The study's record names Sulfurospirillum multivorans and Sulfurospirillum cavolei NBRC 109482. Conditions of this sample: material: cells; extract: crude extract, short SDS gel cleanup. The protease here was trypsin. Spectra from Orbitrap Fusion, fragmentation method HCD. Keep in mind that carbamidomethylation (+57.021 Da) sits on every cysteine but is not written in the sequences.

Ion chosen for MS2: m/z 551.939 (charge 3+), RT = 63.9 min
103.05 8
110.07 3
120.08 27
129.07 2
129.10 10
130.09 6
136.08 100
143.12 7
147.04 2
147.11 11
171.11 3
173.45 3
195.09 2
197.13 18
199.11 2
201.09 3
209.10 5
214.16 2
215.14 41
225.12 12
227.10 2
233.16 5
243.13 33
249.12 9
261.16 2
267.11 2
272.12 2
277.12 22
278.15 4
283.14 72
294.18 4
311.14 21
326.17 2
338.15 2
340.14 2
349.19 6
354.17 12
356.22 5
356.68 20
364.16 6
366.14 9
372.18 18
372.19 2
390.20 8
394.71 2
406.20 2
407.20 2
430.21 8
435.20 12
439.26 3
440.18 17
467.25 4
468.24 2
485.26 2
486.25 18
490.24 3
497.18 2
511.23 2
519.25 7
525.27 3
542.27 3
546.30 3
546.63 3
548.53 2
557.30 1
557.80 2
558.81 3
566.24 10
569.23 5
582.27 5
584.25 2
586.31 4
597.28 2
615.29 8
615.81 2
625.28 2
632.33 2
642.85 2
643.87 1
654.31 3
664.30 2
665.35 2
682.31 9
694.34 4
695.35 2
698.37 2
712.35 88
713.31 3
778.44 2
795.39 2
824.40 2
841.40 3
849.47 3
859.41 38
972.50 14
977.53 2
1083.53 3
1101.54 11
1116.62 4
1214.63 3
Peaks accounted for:
y1 +K 147.11
y2 +M 278.15
y3 +A 349.19
y4 +H 486.25
y5 +E 615.29
y6 +P 712.35
y6(2+) 356.68
y7 +F 859.41
y7(2+) 430.21
y8 +I 972.50
y9 +E 1101.54
y10 +I 1214.63
b2 +YF 311.14
b3 +E 440.18
b5 +IE 682.31
b6 +I 795.39
y1-H2O 129.10
y1-NH3 130.09
y4-H2O 468.24
y5-H2O 597.28
y6-H2O 694.34
y7-H2O 841.40
y9-H2O 1083.53
y9-H2O(2+) 542.27
b5-H2O 664.30
a2 283.14
a5 654.31
int. PE-CO 199.11
int. HA 209.10
int. EI-CO 215.14
int. EI-H2O 225.12
int. PE 227.10
int. IF-CO 233.16
int. EI 243.13
int. FE-CO 249.12
int. IF 261.16
int. EH 267.11
int. FE 277.12
int. EHA 338.15
int. HAM 340.14
int. EIE-H2O 354.17
int. IEI 356.22
int. PEH 364.16
int. EIE 372.18
int. FEI-H2O 372.19
int. FEI 390.20
int. PEHA 435.20
int. EIEI 485.26
int. FPEH 511.23
int. FEIE 519.25
int. PEHAM 566.24
immonium H 110.07
immonium F 120.08
immonium Y 136.08
First choice: YFEIEIFPEHAMK
Conf.: 99%
Mods: none
Formula: C79H112N16O21S
Calculated monoisotopic mass: 1652.7909 Da
Bonds covered: 11 of 12
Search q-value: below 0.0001
Source protein: Hydrogenase 4 accessory protein (hyfJ, A0AA86APS7)
Position in protein: 74-86
Taxon: Sulfurospirillum multivorans
Stretches of unproven order: Y1-F2